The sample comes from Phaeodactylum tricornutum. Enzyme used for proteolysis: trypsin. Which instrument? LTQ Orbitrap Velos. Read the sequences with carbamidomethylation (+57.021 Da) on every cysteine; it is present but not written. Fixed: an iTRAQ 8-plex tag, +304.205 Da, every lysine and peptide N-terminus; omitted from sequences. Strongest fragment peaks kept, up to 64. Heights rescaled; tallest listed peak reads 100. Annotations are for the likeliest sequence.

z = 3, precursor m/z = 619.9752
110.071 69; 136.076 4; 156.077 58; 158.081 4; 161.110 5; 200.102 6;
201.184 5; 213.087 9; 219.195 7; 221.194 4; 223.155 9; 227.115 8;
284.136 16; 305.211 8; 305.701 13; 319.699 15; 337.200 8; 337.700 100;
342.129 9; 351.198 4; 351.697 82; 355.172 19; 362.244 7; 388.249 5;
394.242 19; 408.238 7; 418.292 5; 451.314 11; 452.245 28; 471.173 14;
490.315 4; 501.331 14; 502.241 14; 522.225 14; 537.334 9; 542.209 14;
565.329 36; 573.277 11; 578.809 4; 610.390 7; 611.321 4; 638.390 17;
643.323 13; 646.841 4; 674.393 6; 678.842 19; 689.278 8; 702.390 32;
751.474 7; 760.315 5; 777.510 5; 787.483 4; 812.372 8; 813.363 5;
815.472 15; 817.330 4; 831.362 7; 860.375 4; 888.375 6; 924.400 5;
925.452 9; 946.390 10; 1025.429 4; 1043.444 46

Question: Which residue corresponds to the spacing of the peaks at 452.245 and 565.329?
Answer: The spacing of 113.084 matches leucine or isoleucine (L/I), whose residue mass is 113.084.

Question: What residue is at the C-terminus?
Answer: That is histidine (H).

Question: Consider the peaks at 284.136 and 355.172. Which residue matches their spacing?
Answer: The residue mass of alanine (A) is 71.037, which matches the gap of 71.036.

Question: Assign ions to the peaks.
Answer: y1 = 156.077; y2 = 227.115; y3 = 284.136; y4 = 355.172; y5 = 502.241; y6 = 573.277; y8 = 831.362; y9 = 946.390; y10 = 1043.444; y10 2+ = 522.225; b1 = 452.245; b2 = 565.329; b3 = 702.390; b3 2+ = 351.697; b4 = 815.472; b4 2+ = 408.238; b7 2+ = 578.809; b8 2+ = 643.323; b9 2+ = 678.842; y8-H2O = 813.363; y10-H2O = 1025.429; b2-CH4SO = 501.331; b3-CH4SO = 638.390; b4-CH4SO = 751.474; a2 = 537.334; a3 = 674.393; a4 = 787.483; internal AGA = 200.102; internal PD = 213.087; internal PDE = 342.129; internal PDEE = 471.173; internal PDEEA = 542.209; internal PDEEAF = 689.278; imm(H) = 110.071; tag ion = 305.211

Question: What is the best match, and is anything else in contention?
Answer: M(ox)LHIPDEEAFAGAH [near certain, 99%]

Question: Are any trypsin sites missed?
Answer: No.

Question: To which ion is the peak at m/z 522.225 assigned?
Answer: The peak at m/z 522.225 comes from y10 2+, that is, the last 10 residues (PDEEAFAGAH), charge 2+.

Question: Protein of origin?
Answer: Uncharacterized protein (PHATRDRAFT_46187, B7G0C7), residues 242 to 255.

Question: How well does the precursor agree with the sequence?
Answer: The theoretical value, m/z 619.9751, yields a relative error of +0.2 ppm.